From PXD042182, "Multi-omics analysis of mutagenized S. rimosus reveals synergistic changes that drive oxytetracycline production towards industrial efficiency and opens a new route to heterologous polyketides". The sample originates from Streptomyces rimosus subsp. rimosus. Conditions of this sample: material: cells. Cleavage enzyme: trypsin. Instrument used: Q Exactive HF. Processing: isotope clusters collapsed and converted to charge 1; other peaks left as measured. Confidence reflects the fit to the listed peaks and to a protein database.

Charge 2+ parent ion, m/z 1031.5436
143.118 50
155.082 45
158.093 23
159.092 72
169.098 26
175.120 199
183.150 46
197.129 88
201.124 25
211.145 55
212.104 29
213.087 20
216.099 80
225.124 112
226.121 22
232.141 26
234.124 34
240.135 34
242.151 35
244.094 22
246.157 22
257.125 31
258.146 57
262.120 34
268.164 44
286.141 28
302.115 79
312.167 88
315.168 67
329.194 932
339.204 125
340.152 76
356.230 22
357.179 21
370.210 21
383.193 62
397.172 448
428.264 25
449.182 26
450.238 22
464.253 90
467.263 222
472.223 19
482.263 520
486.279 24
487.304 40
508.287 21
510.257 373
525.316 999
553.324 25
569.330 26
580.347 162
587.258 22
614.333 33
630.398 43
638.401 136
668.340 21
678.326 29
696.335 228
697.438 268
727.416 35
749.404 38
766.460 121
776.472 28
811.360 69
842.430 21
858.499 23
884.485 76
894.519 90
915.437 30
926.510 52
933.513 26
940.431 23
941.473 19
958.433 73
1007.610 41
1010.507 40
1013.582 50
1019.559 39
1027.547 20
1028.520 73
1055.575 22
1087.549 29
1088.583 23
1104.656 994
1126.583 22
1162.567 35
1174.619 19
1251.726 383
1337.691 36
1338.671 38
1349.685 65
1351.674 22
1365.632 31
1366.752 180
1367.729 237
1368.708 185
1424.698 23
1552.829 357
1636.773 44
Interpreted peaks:
155.082 → PG internal
158.093 → y1-NH3
159.092 → W immonium
175.120 → y1
183.150 → PL-CO internal
197.129 → a2
211.145 → PL internal
225.124 → b2
232.141 → y2
242.151 → LQ internal
257.125 → QQ internal
286.141 → IDG internal
302.115 → WD internal
312.167 → y3-NH3
329.194 → y3
339.204 → PLQ internal
340.152 → b3
370.210 → LQQ internal
397.172 → b4
428.264 → y4
449.182 → WDF internal
467.263 → PLQQ internal
472.223 → DGIW internal
482.263 → a5
508.287 → y5-NH3
510.257 → b5
525.316 → y5
580.347 → PLQQI internal
638.401 → y6
668.340 → a6
678.326 → b6-H2O
696.335 → b6
766.460 → y7
811.360 → b7
894.519 → y8
940.431 → b8-H2O
958.433 → b8
1007.610 → y9
1104.656 → y10
1251.726 → y11
1366.752 → y12
1424.698 → b12
1552.829 → y13
Potential peptides:
#1 (-17.03)-QIDGIWDFPLQQIPVPGR (high, 99%)
Modifications: cyclisation to pyroglutamate on the N-terminus
Formula: C97H144N24O26
Matched intensity: 74%
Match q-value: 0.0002
Protein match: Lipoprotein (SRIMR7_17755, A0ABY3Z1L0)
Position in protein: 261-278
Neutral mass: 2061.073 Da
Order not fixed by the main ion series: Q1-I2